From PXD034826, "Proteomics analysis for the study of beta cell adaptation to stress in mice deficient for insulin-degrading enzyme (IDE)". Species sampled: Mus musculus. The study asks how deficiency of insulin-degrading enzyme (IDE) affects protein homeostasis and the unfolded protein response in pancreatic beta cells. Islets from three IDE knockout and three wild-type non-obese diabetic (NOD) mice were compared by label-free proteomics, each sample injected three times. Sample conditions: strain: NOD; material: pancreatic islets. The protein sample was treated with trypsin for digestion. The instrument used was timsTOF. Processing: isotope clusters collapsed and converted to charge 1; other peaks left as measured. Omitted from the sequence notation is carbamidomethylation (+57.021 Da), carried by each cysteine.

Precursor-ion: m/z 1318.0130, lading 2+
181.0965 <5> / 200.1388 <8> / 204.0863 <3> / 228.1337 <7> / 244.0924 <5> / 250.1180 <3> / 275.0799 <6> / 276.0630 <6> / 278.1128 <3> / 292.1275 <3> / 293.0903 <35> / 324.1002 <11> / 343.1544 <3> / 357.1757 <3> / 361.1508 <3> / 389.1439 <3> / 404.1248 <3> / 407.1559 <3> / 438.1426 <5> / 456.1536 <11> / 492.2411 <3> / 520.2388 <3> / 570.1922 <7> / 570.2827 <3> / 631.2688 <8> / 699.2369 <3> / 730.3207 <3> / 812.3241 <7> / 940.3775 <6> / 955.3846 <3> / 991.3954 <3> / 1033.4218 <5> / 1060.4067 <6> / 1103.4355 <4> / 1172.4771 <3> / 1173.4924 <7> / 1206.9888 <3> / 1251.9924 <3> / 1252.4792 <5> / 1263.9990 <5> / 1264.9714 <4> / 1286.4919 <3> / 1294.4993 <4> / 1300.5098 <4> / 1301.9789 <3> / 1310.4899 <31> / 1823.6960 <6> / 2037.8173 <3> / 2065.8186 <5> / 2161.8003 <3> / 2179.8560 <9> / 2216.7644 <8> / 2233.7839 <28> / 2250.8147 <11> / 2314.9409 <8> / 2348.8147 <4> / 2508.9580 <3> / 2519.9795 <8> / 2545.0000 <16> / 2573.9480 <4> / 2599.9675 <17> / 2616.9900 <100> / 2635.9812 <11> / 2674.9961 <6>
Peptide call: unknown